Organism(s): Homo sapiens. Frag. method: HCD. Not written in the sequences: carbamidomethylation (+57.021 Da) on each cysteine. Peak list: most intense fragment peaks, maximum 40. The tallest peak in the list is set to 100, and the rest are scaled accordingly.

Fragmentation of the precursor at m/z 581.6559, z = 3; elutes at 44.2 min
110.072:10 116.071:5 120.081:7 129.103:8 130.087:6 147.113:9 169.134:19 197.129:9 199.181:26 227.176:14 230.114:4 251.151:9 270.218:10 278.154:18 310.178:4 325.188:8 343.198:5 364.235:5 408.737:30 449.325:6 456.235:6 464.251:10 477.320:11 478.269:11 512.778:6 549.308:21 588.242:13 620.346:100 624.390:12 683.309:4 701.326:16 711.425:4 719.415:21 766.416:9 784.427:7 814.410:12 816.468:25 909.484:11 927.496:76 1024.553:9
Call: ILLHFSTDPVAASIMK - 0.99
Modifications: none | Chemical formula: C80H131N19O22S | Source protein: UBX domain-containing protein 6 (UBXN6, Q9BZV1) | Protein positions: 145-160 | Organism: Homo sapiens | Residues whose order the peaks leave open: L3-H4, T7-D8, S13-I14
Ions assigned: 110.07 is immonium H | 120.08 is immonium F | 129.10 is y1-H2O | 130.09 is y1-NH3 | 147.11 is y1 | 169.13 is PV-CO internal | 197.13 is PV internal | 199.18 is a2 | 227.18 is b2 | 230.11 is AAS internal | 251.15 is LH internal | 278.15 is y2 | 343.20 is AASI internal | 364.24 is LLH internal | 408.74 is y8^2 | 449.33 is a4 | 464.25 is b8^2 | 477.32 is b4 | 478.27 is y4 | 512.78 is b9^2 | 549.31 is y5 | 620.35 is y6 | 624.39 is b5 | 711.43 is b6 | 719.42 is y7 | 816.47 is y8 | 909.48 is b8-H2O | 927.50 is b8 | 1024.55 is b9